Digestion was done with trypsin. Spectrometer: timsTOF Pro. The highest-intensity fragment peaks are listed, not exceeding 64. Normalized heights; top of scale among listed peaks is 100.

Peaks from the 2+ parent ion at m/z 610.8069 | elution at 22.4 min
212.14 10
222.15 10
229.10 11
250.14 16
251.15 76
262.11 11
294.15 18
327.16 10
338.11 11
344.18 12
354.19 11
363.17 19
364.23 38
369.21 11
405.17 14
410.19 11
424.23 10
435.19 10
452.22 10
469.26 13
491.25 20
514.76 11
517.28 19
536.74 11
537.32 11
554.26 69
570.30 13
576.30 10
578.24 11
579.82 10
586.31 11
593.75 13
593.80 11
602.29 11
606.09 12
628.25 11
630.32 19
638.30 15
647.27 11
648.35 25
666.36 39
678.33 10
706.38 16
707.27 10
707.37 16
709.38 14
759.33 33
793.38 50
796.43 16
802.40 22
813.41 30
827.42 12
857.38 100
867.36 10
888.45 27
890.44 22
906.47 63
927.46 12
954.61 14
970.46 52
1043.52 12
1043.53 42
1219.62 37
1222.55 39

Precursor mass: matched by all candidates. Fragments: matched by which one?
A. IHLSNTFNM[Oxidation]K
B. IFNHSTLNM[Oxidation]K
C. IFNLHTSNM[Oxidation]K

The peptide is IHLSNTFNM[Oxidation]K (A). The b and y ion matches total 9 for A, 4 for B and 4 for C.

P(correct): 99%
Assigned peaks: 294.15 is y2 +M[Oxidation]K | 857.38 is y7 | 970.46 is y8 +L | 554.26 is y9++ +H | 251.15 is b2 +IH | 364.23 is b3 +L | 666.36 is b6 +SNT | 813.41 is b7 +F | 927.46 is b8 +N | 638.30 is y5-H2O | 793.38 is y7-CH4SO | 906.47 is y8-CH4SO | 1043.52 is y9-CH4SO | 648.35 is b6-H2O | 602.29 is p-NH3++ | 363.17 is internal NTF | 452.22 is internal HLSN